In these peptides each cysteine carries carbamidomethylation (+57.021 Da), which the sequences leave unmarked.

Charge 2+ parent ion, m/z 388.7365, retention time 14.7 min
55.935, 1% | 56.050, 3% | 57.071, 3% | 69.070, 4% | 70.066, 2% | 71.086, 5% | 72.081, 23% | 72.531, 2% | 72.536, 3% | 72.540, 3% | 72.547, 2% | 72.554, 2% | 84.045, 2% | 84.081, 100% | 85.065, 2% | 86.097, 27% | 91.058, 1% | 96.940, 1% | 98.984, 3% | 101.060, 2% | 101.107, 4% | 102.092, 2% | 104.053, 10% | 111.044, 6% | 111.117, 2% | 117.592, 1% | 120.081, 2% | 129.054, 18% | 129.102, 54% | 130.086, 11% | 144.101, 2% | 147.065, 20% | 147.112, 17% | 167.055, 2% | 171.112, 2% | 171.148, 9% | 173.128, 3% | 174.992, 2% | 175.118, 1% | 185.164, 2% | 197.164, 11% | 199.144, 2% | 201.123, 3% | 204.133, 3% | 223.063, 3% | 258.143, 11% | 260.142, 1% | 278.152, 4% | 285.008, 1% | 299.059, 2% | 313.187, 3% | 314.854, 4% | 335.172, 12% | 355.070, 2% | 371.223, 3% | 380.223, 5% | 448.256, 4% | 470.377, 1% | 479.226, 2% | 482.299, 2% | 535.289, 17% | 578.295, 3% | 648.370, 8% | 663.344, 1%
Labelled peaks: 147.112 -> y1 +K | 278.152 -> y2 +M | 335.172 -> y3 +G | 448.256 -> y4 +L | 535.289 -> y5 +S | 648.370 -> y6 +I | 129.102 -> y1-H2O | 130.086 -> y1-NH3 | 260.142 -> y2-H2O | 482.299 -> b5-NH3 | 101.107 -> a1 | 380.223 -> p-NH3++ | 258.143 -> int(SLG) | 84.081 -> imm. K-NH3 | 86.097 -> imm. L/I | 104.053 -> imm. M
Best hit: KISLGMK
ID confidence: 0.99
Mods: none; Formula: C34H65N9O9S; Theoretical neutral mass: 775.4626 Da; Mass error: -5.3 ppm; Bonds covered: 6 of 6; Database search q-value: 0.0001; Taxon: Nitrospira moscoviensis; Stretches of unproven order: none

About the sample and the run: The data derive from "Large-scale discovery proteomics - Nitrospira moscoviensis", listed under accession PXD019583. The biological source of the sample is Nitrospira moscoviensis. The peptides come from proteins digested with trypsin. Tandem mass spectra were obtained on Q Exactive.